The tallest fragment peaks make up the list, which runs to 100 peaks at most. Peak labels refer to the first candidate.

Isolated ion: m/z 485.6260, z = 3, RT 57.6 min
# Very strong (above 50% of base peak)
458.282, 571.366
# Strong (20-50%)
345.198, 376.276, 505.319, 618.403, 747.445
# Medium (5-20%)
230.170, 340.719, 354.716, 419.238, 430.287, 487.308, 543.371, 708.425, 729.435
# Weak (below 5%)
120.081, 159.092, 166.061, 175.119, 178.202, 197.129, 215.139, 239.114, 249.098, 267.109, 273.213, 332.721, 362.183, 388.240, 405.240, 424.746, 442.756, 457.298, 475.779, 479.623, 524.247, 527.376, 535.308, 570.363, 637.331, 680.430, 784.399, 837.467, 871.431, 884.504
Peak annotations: 376.276 -> y1 +K[TMT6plex], 505.319 -> y2 +E, 618.403 -> y3 +L, 747.445 -> y4 +E, 884.504 -> y5 +H, 442.756 -> y5++, 345.198 -> b1 +[TMT6plex]-D, 458.282 -> b2 +I, 571.366 -> b3 +I, 708.425 -> b4 +H, 354.716 -> b4++, 837.467 -> b5 +E, 419.238 -> b5++, 475.779 -> b6++ +L, 487.308 -> y2-H2O, 729.435 -> y4-H2O, 430.287 -> a2, 543.371 -> a3, 680.430 -> a4, 479.623 -> precursor-H2O+++, 239.114 -> internal HE-CO, 249.098 -> internal HE-H2O, 267.109 -> internal HE, 230.170 -> whole tag
Best hit: [TMT6plex]-DIIHELEK[TMT6plex]
Chance of being right: 99%
Alternative assignments: -
Formula: C60[13C]8H113N13[15N]2O19; Mass error: +1.1 ppm; Share of listed intensity explained: 90%; Bonds covered: 7 of 7; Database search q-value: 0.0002; Residues the ladder does not order: none

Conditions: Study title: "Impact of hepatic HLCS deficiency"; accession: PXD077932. Sample source (organism): Mus musculus. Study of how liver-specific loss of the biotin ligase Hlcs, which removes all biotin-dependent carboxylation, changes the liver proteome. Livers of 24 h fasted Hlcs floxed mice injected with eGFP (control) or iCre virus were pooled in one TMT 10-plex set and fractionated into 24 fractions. Experimental condition: run type: fraction series; material: liver; genotype: Hlcs floxed; time: 24 h fasted; tmt mix: eGFP-injected control and iCre-injected Hlcs liver knockout; fraction: 13. Enzyme used for proteolysis: trypsin. The spectra come from Orbitrap Fusion Lumos, and fragmentation was by HCD.